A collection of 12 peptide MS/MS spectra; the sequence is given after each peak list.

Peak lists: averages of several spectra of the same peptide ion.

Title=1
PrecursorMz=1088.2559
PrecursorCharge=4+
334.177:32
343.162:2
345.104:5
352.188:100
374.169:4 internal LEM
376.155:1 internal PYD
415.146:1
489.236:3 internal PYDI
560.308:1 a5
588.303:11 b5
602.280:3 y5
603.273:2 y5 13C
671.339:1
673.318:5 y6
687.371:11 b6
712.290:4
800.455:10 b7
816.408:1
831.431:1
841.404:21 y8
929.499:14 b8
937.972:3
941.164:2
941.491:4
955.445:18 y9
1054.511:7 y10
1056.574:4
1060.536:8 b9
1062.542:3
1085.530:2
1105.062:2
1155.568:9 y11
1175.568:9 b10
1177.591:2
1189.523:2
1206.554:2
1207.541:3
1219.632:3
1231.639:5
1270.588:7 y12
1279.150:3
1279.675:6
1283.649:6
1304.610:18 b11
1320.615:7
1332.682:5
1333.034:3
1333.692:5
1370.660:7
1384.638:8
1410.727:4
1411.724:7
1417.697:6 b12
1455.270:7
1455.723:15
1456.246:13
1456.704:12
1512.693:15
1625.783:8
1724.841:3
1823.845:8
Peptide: VPYDIVLEMDEIN(deam)DDFADTDTVLVIGAN(deam)DTVNPAAQDDPK (confidence 90%)
PTMs: deamidation on N13 and deamidation on N28
Chemical formula: C188H289N43O73S
Theoretical neutral mass: 4348.9945 Da
Bond coverage: 15 of 39

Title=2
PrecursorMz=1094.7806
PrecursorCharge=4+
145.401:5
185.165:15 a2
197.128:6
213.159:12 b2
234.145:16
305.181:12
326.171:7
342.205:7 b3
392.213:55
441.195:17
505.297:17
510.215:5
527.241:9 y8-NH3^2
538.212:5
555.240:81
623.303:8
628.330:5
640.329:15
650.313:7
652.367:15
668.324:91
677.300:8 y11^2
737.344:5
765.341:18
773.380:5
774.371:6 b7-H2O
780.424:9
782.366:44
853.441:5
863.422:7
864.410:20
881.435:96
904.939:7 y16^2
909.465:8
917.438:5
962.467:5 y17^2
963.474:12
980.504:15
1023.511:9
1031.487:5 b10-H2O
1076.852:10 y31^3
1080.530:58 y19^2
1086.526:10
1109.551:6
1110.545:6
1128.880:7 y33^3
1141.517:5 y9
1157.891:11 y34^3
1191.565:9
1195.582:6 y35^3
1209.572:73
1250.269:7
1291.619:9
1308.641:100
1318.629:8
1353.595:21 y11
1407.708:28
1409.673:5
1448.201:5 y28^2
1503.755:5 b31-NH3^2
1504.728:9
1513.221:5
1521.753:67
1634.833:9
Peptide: VIEAN(deam)TYLSGVGFESGGLAAAHAVHN(deam)GLTAIPDAHHYYHGEK (confidence 90%)
PTMs: deamidation on N5 and deamidation on N26
Chemical formula: C196H287N53O62
Theoretical neutral mass: 4375.0934 Da
Bond coverage: 12 of 41

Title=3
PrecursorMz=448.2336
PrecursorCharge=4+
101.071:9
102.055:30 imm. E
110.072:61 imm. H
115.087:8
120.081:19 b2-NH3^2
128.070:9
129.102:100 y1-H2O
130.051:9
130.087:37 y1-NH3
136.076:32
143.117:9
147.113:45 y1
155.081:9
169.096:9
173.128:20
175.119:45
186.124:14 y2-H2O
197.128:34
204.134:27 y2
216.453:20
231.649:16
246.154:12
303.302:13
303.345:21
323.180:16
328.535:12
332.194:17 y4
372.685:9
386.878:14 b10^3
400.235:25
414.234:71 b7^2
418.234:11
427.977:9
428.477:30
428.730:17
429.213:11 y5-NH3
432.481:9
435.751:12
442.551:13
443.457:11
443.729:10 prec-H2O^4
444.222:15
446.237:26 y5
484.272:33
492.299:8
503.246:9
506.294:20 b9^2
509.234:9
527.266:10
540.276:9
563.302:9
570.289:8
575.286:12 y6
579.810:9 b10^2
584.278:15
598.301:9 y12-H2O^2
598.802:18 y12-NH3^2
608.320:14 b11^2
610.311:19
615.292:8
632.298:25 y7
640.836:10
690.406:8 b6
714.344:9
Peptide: VRPHSIHALM(ox)GENGAGK (confidence 99%)
PTMs: oxidation on M10
Chemical formula: C75H124N26O23S
Theoretical neutral mass: 1788.9053 Da
Bond coverage: 9 of 16

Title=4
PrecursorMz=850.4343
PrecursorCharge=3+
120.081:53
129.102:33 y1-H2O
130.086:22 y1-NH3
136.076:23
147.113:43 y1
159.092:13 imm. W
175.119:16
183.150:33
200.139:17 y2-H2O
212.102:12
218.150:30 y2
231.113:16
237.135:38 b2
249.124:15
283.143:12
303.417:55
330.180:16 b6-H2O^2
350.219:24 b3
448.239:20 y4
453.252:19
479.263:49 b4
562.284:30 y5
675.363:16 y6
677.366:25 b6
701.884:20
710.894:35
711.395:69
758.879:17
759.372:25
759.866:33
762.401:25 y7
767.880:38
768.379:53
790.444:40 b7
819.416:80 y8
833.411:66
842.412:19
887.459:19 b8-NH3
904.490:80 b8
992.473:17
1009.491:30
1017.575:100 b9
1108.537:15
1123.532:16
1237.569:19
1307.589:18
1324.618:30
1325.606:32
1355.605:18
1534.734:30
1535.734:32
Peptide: VHLEPTINLPLSN(deam)N(deam)WGSINTEAK (confidence 99%)
PTMs: deamidation on N13 and deamidation on N14
Chemical formula: C113H177N29O38
Theoretical neutral mass: 2548.2809 Da
Bond coverage: 14 of 22

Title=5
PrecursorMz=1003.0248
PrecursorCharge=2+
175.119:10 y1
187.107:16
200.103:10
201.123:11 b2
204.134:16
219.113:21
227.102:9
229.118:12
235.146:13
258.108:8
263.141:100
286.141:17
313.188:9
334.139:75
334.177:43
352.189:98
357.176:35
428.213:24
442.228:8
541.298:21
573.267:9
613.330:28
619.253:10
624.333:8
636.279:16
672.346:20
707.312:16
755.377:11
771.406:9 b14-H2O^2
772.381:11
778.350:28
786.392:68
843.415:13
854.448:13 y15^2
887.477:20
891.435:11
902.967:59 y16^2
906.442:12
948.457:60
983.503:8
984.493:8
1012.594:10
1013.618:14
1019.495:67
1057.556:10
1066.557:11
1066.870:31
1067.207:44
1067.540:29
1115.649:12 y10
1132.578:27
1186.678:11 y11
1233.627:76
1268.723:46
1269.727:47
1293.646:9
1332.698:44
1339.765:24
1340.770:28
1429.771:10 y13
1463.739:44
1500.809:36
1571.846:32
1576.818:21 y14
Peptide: TVPMFNEALAELN(deam)KIASR (confidence 85%)
PTMs: deamidation on N13
Chemical formula: C88H145N23O28S
Theoretical neutral mass: 2004.0350 Da
Bond coverage: 7 of 17

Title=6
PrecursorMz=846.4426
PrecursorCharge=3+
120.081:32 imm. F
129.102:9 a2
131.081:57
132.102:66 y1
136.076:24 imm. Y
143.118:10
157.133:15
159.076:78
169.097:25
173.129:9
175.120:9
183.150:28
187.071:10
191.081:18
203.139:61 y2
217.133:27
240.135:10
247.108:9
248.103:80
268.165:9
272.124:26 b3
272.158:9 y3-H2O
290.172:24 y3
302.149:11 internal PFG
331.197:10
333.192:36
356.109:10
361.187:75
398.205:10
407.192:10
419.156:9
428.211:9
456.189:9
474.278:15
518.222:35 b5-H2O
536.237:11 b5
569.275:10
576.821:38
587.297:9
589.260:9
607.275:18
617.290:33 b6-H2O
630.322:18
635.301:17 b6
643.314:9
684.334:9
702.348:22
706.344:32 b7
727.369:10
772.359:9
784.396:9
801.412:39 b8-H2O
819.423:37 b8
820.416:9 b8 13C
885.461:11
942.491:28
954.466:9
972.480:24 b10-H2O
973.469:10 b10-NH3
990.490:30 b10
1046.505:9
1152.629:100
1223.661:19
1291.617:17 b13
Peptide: VGDYTVAIGNPFGLGETVTSGIVSAL (confidence 90%)
PTMs: none
Chemical formula: C114H181N27O38
Theoretical neutral mass: 2536.3061 Da
Bond coverage: 10 of 25

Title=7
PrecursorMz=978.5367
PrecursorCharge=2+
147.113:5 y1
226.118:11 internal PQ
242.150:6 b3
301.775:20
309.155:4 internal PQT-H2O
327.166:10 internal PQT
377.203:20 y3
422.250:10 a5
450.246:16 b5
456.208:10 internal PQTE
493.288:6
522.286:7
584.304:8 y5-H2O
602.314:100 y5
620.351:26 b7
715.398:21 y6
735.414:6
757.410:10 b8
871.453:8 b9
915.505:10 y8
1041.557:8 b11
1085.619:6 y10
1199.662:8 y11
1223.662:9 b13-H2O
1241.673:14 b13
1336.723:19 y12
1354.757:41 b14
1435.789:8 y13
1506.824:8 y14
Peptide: VAAAHAVHNGLTVLPQTEK (confidence 99%)
PTMs: none
Chemical formula: C86H142N26O26
Theoretical neutral mass: 1955.0589 Da
Bond coverage: 11 of 18

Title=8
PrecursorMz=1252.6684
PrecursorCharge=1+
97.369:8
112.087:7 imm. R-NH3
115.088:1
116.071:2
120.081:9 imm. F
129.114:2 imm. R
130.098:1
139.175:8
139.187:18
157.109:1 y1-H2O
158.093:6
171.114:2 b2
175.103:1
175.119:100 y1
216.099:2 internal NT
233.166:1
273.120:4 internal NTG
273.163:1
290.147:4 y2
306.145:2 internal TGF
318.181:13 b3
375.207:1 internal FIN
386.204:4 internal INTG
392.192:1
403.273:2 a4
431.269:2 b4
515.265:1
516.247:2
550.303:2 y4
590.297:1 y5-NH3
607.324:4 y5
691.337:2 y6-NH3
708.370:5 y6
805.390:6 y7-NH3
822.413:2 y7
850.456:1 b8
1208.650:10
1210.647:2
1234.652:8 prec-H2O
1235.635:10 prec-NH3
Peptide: VAFINTGFLDR (confidence 99%)
PTMs: none
Chemical formula: C58H89N15O16
Theoretical neutral mass: 1251.6612 Da
Bond coverage: 9 of 10

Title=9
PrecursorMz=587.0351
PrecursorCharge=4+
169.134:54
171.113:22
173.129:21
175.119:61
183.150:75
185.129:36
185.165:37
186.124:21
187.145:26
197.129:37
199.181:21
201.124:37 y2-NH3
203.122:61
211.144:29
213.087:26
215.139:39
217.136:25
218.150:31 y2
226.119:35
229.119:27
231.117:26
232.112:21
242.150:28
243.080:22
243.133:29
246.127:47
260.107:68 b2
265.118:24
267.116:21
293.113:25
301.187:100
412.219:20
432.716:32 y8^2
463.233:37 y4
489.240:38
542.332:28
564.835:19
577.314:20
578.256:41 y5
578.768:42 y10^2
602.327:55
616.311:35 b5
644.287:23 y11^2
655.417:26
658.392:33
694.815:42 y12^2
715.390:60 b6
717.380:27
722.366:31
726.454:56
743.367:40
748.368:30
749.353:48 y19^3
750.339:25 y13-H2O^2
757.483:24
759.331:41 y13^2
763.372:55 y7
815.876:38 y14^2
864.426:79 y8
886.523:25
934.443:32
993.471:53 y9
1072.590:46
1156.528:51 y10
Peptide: VC(cam)LDKVIETMYETGKDMNAK (confidence 99%)
PTMs: carbamidomethylation on C2
Chemical formula: C99H165N25O34S3
Theoretical neutral mass: 2344.1113 Da
Bond coverage: 14 of 19

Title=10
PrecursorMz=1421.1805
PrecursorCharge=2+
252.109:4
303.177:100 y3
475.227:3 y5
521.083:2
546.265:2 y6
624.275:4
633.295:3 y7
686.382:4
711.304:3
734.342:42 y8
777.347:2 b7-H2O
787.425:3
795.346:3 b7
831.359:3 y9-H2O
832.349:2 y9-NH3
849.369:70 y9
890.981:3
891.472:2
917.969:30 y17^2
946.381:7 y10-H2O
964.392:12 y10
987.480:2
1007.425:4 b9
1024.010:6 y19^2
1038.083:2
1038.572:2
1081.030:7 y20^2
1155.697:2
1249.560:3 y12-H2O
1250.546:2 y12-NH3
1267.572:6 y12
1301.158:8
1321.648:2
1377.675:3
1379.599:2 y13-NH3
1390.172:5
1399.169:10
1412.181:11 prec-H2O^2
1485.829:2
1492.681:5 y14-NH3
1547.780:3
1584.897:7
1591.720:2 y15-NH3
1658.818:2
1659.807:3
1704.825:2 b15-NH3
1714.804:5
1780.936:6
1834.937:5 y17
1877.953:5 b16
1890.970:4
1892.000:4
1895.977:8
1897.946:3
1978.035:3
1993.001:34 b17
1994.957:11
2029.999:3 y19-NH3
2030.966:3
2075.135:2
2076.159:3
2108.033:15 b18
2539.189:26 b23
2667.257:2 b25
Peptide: TVYSTENPDLLVLEFRN(deam)DTSAGDGAR (confidence 90%)
PTMs: deamidation on N17
Chemical formula: C121H189N33O46
Theoretical neutral mass: 2840.3464 Da
Bond coverage: 12 of 25

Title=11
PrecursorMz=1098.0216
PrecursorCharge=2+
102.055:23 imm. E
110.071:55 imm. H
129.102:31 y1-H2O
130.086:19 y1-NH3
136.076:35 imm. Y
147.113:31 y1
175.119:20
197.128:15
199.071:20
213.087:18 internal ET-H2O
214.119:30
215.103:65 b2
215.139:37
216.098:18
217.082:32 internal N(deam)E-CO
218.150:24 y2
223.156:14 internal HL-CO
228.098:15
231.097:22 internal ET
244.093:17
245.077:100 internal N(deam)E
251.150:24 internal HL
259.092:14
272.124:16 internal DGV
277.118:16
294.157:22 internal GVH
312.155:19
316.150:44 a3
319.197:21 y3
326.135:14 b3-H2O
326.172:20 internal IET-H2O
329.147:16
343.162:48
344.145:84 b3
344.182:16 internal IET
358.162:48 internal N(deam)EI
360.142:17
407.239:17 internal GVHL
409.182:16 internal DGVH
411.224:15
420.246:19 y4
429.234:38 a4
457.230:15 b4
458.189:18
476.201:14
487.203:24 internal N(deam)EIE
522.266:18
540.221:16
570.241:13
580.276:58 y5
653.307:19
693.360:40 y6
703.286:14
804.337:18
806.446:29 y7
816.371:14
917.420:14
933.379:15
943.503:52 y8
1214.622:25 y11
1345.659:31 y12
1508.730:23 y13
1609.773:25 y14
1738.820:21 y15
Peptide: VN(deam)EIETYMDGVHLIC(cam)TTAK (confidence 99%)
PTMs: deamidation on N2 and carbamidomethylation on C15
Chemical formula: C94H151N23O33S2
Theoretical neutral mass: 2194.0286 Da
Bond coverage: 15 of 18

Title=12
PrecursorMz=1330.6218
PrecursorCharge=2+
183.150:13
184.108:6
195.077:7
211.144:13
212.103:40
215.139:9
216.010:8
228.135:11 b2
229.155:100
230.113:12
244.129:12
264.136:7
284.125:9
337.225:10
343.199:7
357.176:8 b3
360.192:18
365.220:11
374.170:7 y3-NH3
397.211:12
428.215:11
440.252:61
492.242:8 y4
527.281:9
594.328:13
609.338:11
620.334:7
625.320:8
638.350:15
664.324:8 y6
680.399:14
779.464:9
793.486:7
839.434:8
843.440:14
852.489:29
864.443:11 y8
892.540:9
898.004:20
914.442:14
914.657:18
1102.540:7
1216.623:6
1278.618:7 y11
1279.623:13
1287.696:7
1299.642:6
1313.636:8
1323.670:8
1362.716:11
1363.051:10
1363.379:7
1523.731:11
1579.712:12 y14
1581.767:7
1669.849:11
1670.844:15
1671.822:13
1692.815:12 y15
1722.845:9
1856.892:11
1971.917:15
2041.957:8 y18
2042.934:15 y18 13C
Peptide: VQEYVAN(deam)YIN(deam)ADWIDSLTATSER (confidence 90%)
PTMs: deamidation on N7 and deamidation on N10
Chemical formula: C117H174N28O43
Theoretical neutral mass: 2659.2290 Da
Bond coverage: 9 of 22

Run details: Species: Escherichia coli. Fragmentation: HCD.